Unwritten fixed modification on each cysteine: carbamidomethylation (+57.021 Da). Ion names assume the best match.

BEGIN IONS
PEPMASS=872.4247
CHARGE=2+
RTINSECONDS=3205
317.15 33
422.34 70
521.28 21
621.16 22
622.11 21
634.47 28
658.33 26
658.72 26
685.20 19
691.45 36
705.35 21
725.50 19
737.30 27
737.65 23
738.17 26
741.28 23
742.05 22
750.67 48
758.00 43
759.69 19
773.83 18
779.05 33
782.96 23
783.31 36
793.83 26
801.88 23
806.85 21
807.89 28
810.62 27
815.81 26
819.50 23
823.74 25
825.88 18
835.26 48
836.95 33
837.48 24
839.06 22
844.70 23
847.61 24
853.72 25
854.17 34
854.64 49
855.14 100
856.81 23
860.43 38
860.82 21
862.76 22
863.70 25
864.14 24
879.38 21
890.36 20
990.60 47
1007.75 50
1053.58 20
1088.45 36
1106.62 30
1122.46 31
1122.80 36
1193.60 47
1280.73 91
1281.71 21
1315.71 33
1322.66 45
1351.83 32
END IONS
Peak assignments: y13+ = 1280.73; y4+ = 422.34; y10+ = 1007.75; y12+ = 1193.60; b14+ = 1322.66; y11+ = 1122.80; y7+ = 691.45; y14+ = 1351.83; y6+ = 634.47; b8+ = 737.30; precursor-H2O++ = 863.70; y5+ = 521.28; y13+ 13C = 1281.71; y9+ = 879.38; b11+ = 1053.58
Candidate sequences:
1) FGGMASADQSTGIVFGAK: 99%
PTMs: none
Formula: C76H118N20O25S
Monoisotopic mass: 1742.8298 Da
Backbone bonds with an ion: 10 of 17
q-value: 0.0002
Precursor neutral mass: 1742.835 Da

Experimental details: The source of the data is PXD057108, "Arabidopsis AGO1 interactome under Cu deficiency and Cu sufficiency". Sample organism: Arabidopsis thaliana. Seedlings grown 12 days on Cu-sufficient or Cu-deficient plates; TST-AGO1 complexes purified on Strep-Tactin XT; short SDS-PAGE, in-gel trypsin digestion, C18 desalting; nanoLC C18 60 min gradient, Orbitrap Fusion positive DDA Top50 with CID ion-trap MS/MS. Recorded for this sample: strain: Col-0; material: seedlings; time: 12 days growth; extract: Strep-Tactin affinity purification of TST-AGO1 complexes. Protein digestion was performed with trypsin. Precursors were fragmented using CID; instrument: Orbitrap Fusion. Expect fragment mass errors of up to 0.5 m/z.